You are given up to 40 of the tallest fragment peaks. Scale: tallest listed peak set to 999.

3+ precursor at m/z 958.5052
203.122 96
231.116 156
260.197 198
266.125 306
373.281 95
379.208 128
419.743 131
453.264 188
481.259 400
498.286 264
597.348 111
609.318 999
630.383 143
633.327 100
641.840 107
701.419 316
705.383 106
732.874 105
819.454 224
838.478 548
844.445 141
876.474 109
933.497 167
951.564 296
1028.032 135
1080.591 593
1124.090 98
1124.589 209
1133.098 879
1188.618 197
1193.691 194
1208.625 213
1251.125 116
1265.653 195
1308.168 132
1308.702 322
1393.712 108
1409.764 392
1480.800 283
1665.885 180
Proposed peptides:
  VMIHQPLGGFQGQATDIEIHAQEILK, high, 99%
Precursor error: +1.1 ppm | Explained intensity: 84% | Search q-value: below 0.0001
Fragment matches: {"609.318": "b5", "1133.098": "y21++", "838.478": "y7", "481.259": "b4", "1409.764": "y12", "701.419": "y6", "266.125": "int. HQ", "951.564": "y8", "1480.800": "y13", "819.454": "b7", "1208.625": "b11", "1124.589": "y21-NH3++", "260.197": "y2", "1188.618": "y22-NH3++", "1265.653": "b12", "1193.691": "y10", "453.264": "a4", "1665.885": "y15", "933.497": "b9", "231.116": "b2", "630.383": "y5", "1028.032": "y19++", "419.743": "y7++", "379.208": "int. IHQ", "1251.125": "b23++", "597.348": "y10++", "876.474": "b8", "1393.712": "b13", "705.383": "y12++", "732.874": "b14++", "633.327": "b12++", "1124.090": "y21-H2O++", "203.122": "a2", "373.281": "y3"}

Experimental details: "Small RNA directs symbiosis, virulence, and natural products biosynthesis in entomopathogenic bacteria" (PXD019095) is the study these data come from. Sample from Photorhabdus laumondii. The protein sample was treated with trypsin for digestion. Run on Q Exactive.